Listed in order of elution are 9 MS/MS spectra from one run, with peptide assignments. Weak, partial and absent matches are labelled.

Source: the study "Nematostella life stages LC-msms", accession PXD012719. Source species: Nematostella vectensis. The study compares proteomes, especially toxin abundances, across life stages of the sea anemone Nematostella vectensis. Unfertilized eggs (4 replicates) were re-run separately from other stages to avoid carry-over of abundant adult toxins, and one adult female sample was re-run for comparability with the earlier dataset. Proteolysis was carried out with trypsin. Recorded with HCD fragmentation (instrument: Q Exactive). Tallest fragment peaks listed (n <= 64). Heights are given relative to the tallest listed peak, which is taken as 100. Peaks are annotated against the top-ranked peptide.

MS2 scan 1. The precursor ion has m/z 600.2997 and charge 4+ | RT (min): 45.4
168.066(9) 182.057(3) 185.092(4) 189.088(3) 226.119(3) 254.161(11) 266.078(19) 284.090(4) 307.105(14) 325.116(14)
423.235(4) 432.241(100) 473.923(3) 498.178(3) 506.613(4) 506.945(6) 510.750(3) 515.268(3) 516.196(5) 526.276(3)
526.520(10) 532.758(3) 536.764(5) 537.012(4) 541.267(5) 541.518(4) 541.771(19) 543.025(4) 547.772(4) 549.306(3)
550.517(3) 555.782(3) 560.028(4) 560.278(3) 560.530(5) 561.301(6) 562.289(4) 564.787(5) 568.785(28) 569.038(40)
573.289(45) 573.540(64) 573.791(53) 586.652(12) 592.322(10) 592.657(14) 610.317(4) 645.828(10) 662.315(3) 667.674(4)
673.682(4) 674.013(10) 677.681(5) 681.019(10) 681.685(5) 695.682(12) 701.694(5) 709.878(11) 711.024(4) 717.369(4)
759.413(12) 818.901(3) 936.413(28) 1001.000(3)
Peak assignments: -
Proposed peptides: unassigned
Precursor neutral mass: 2397.170 Da

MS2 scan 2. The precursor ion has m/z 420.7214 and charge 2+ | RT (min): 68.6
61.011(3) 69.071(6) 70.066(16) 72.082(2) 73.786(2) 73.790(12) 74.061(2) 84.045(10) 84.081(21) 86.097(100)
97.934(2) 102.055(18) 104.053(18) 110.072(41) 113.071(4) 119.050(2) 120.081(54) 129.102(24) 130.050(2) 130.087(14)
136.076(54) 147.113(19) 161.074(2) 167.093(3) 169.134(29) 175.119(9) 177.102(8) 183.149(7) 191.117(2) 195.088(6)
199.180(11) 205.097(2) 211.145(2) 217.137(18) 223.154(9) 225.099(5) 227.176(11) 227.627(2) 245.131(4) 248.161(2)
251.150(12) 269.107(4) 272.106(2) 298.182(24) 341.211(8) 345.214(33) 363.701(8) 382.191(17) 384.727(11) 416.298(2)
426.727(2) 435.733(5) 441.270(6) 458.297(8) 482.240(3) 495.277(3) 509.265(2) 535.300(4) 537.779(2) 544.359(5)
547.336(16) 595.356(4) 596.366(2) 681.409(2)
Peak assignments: -
Proposed peptides: none found
Precursor neutral mass: 839.428 Da

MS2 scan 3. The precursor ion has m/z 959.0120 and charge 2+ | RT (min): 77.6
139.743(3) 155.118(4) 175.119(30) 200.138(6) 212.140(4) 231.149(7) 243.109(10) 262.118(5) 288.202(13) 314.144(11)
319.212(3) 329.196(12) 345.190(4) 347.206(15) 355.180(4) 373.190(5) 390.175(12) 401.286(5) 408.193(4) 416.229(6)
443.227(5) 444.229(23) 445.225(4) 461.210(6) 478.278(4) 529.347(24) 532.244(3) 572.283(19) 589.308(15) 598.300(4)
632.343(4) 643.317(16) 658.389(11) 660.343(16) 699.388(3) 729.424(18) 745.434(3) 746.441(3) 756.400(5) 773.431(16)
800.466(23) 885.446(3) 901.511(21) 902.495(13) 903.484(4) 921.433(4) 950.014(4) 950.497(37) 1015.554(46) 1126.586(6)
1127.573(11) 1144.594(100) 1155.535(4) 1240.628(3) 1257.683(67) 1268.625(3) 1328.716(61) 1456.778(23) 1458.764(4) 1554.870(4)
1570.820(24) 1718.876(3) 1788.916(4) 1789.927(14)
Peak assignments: -
Proposed peptides: none found
Precursor neutral mass: 1916.009 Da

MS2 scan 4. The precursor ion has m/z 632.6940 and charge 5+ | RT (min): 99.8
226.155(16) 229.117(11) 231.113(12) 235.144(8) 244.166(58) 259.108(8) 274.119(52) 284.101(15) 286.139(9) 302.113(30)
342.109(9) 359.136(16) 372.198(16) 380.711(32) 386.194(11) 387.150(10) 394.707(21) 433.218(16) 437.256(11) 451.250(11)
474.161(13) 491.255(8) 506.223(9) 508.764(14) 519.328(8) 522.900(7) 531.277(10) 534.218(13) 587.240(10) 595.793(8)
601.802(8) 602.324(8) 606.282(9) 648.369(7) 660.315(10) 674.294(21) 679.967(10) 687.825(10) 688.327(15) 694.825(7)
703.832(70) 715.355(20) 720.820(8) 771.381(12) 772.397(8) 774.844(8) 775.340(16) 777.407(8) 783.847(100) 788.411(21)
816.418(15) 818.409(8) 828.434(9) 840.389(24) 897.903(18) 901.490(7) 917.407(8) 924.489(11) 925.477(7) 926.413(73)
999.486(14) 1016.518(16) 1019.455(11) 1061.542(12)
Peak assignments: -
Proposed peptides: no peptide assigned
Precursor neutral mass: 3158.434 Da

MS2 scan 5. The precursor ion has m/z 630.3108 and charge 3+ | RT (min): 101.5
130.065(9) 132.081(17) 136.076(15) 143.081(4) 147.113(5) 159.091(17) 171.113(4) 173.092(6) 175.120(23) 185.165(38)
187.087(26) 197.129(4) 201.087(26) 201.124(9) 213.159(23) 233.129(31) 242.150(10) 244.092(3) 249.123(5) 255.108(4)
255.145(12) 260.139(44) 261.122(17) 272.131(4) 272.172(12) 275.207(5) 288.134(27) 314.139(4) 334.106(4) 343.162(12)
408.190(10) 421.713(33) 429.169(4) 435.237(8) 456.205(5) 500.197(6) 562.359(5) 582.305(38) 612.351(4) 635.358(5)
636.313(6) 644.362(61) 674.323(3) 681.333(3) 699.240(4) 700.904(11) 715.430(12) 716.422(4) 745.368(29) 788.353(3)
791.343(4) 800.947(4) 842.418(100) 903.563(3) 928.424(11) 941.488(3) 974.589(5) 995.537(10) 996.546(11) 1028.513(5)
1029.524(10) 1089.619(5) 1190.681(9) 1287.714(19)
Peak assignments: -
Proposed peptides: unknown
Precursor neutral mass: 1887.911 Da

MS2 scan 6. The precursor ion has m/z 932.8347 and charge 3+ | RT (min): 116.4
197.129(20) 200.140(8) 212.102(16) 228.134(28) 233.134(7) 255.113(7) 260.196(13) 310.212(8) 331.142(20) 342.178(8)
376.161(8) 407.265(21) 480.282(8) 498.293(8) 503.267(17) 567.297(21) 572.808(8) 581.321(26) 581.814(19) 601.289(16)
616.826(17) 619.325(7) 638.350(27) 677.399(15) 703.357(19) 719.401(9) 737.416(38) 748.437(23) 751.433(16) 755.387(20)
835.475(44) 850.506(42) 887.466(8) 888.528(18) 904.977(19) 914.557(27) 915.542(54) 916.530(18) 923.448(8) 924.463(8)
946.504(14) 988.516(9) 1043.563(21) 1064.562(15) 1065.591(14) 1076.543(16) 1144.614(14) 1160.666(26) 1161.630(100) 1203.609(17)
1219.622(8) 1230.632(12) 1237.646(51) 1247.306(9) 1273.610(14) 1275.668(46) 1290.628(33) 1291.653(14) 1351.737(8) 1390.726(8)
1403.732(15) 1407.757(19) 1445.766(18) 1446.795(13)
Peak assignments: -
Proposed peptides: no confident match
Precursor neutral mass: 2795.482 Da

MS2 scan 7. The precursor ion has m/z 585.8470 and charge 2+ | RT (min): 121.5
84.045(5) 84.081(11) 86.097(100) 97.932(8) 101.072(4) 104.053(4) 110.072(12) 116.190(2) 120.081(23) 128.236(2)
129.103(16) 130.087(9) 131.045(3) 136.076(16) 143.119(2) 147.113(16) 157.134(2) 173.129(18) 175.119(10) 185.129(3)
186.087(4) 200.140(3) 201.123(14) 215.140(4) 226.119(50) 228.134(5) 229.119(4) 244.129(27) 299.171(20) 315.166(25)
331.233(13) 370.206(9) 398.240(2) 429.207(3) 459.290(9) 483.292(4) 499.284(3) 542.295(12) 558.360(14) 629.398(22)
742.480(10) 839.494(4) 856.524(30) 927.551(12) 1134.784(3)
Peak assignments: {"147.11": "y1 +K", "629.40": "y5", "742.48": "y6 +I", "856.52": "y7 +N", "228.13": "b2 +NI", "315.17": "b3 +S", "429.21": "b4 +N", "542.30": "b5 +I", "129.10": "y1-H2O", "130.09": "y1-NH3", "839.49": "y7-NH3", "200.14": "a2", "173.13": "int IS-CO", "201.12": "int IS", "84.08": "immonium K-NH3", "86.10": "immonium L/I"}
Proposed peptides:
1. NISNIVNIRK - 0.40
Precursor neutral mass: 1169.679 Da

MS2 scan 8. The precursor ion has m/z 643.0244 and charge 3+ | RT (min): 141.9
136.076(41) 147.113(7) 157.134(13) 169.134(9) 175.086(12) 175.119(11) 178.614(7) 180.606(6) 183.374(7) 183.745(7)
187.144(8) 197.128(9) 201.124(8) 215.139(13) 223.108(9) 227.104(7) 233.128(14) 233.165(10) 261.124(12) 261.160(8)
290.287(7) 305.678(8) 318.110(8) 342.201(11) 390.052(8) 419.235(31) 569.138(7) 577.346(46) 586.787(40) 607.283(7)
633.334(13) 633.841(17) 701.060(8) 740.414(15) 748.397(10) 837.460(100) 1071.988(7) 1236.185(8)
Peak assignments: -
Proposed peptides: unassigned
Precursor neutral mass: 1926.051 Da

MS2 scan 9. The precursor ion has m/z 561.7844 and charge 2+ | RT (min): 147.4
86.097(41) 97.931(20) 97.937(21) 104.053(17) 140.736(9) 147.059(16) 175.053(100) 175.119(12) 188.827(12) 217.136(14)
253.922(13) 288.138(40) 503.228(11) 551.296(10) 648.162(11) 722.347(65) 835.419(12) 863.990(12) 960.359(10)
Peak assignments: -
Proposed peptides: no reliable match
Precursor neutral mass: 1121.554 Da